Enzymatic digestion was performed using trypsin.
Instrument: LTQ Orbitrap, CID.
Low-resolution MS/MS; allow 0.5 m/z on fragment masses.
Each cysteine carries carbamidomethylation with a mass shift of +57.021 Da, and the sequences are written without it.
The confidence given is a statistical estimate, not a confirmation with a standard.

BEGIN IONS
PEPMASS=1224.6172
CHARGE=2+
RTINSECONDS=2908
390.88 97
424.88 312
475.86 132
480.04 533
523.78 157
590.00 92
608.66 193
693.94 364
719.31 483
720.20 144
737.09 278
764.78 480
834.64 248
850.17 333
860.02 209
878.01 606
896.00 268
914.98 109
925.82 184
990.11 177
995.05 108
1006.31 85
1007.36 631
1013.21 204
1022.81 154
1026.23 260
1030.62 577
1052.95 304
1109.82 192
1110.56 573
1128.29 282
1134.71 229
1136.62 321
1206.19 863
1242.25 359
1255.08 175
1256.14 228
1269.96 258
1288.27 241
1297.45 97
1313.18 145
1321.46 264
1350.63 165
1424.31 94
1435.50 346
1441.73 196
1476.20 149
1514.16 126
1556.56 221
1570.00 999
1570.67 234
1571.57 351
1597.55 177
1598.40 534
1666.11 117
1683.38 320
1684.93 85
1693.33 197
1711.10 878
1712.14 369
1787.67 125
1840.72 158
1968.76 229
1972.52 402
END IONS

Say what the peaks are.
1206.19,b11+
1007.36,b9+
878.01,b8+ or y15++
1598.40,b14+
480.04,y4+
1972.52,y17+
693.94,b6+
1242.25,y10+
1435.50,b13+
850.17,y7+
1683.38,y14+
1128.29,y9+
737.09,y6+
1570.67,y13+
1968.76,b17+
860.02,b8-H2O+
1013.21,y8+
990.11,b9-NH3+
1840.72,b16+
1313.18,y11+
475.86,b4+
1424.31,y12-NH3+
590.00,y5-H2O+

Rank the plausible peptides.
IYQAAFALEQANDYLEQHPNL (90%)

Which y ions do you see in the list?
y4, y6, y7, y8, y9, y10, y11, y13, y14 and y17.